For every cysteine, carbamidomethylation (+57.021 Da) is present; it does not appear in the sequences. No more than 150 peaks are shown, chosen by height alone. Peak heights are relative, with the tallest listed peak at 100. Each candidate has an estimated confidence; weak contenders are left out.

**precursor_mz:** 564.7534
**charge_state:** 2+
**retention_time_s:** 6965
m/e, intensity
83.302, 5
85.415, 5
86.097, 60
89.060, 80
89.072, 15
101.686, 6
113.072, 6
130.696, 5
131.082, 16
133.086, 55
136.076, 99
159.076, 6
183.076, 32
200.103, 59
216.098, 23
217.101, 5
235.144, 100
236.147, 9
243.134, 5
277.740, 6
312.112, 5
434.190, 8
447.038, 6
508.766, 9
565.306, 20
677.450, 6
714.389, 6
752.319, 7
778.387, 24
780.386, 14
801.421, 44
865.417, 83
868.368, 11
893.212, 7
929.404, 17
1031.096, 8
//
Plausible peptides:
1) AQIDM[Oxidation]DTYR | low, 60%
Measured neutral mass: 1127.492 Da
What each peak is:
y7	929.40
b2	200.10
y6-64	752.32
b2-17	183.08
L/I immonium	86.10
Y immonium	136.08

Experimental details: Sample details: organism: Helicobacter pylori. Digestion of the proteins employed trypsin.